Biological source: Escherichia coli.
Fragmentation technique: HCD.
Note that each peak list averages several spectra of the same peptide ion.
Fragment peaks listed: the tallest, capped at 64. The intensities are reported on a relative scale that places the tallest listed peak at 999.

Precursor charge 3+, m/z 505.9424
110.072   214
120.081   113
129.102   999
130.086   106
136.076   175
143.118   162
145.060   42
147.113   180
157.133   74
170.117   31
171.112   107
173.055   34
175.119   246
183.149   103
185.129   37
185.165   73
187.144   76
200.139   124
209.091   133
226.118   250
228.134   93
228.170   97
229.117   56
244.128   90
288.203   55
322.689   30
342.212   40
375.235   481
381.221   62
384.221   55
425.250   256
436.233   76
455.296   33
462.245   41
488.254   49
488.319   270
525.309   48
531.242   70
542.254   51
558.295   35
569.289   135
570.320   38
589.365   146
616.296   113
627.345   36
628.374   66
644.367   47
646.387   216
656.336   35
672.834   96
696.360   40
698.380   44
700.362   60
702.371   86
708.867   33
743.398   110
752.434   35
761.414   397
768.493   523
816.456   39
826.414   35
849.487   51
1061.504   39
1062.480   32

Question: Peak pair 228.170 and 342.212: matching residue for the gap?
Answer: Peak-to-peak difference 114.042; matches asparagine (N), residue mass 114.043.

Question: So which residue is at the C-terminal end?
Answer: Residue: arginine (R).

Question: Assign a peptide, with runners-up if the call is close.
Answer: VKNLN[Deamidated]GQN[Deamidated]GTISLR (very high, 99%)

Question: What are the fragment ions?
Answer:
ion	m/z
y3+	375.235
y7+	761.414
y4+	488.319
y1+	175.119
y6+	646.387
y5+	589.365
y7-H2O+	743.398
b2+	228.170
y8-H2O++	436.233
y6-H2O+	628.374
y13-NH3++	700.362
y2+	288.203
b3+	342.212
b5+	570.320
b6+	627.345
b4+	455.296
y13++	708.867

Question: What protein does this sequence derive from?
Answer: Antigen 43 (flu, P39180), residues 601 to 614.

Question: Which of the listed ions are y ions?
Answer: y1, y2, y3, y4, y5, y6, y7 and y13.